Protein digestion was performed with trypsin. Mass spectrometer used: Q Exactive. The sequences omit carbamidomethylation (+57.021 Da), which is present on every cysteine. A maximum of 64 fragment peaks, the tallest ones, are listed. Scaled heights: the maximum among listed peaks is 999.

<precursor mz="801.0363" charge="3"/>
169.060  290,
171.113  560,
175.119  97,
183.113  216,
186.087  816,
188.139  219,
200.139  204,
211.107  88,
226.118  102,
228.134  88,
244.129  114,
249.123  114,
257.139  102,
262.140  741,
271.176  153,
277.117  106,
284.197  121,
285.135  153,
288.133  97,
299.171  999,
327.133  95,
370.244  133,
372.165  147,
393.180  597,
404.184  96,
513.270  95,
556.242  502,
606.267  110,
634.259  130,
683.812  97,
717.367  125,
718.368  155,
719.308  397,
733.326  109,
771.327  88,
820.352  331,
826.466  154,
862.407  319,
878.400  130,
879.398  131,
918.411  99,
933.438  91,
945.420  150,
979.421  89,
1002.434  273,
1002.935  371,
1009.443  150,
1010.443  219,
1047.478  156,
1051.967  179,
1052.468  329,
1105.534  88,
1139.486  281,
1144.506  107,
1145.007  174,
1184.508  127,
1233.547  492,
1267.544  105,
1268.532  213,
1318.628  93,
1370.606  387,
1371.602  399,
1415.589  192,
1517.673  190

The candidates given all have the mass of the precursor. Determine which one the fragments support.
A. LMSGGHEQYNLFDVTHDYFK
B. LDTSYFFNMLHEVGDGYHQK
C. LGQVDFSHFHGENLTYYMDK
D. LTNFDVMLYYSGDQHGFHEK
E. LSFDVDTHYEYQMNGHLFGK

Best fit: C
Tally of matched b and y ions: 1 for A, 1 for B, 16 for C, 1 for D and 2 for E.

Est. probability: 0.99
Fragment ions:
| m/z | ion |
|---|---|
| 299.171 | b(3) |
| 186.087 | GQ internal |
| 262.140 | y(2) |
| 393.180 | y(3) |
| 171.113 | b(2) |
| 556.242 | y(4) |
| 1233.547 | y(10) |
| 1371.602 | y(11) M+1 |
| 719.308 | y(5) |
| 1370.606 | y(11) |
| 1002.935 | y(16)(2+) M+1 |
| 820.352 | y(6) |
| 1052.468 | y(17)(2+) M+1 |
| 1002.434 | y(16)(2+) |
| 200.139 | QV-CO internal |
| 1517.673 | y(12) |
| 1051.967 | y(17)(2+) |
| 1145.007 | y(19)(2+) M+1 |
| 1047.478 | y(8) |
| 271.176 | a(3) |
| 285.135 | HF internal |
| 372.165 | FSH internal |
| 244.129 | y(2)-H2O |
| 1144.506 | y(19)(2+) |
| 257.139 | HF-CO internal |
| 513.270 | b(5) |
| 327.133 | YY internal |
| 933.438 | y(7) |
| 228.134 | QV internal |